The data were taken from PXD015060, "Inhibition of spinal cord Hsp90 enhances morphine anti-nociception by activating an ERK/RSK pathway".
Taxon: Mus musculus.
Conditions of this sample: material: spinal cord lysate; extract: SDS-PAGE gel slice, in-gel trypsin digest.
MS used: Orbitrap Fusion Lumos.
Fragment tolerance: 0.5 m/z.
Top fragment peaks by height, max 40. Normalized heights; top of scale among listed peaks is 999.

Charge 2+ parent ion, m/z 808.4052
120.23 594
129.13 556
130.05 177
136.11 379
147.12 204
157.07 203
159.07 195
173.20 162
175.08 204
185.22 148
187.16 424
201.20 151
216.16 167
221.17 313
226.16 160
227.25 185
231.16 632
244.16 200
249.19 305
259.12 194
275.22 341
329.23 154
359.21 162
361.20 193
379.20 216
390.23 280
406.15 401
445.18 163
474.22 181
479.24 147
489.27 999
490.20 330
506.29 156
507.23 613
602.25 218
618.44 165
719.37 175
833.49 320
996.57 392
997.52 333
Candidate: (-nh3)-QFFTLYNTLDDKK (prob. 99%)
PTMs: ammonia loss on the N-terminus
Chemical formula: C76H110N16O23
Calculated mass: 1614.7930 Da
Bonds covered: 10 of 12
Protein: Coiled-coil domain-containing protein 93 (Ccdc93, Q7TQK5)
Observed mass: 1614.796 Da
Residues whose order the peaks leave open: Q1-F2, L9-D10
Assigned peaks: b4-H2O 489.27, a2 231.16, b4 507.23, F immonium 120.23, y1-H2O 129.13, b3 406.15, y8 996.57, Y immonium 136.11, y2 275.22, b4-H2O isotope 490.20, y7 833.49, y3 390.23, b5-H2O 602.25, y1 147.12, b2 259.12, y6 719.37, y5 618.44, a4 479.24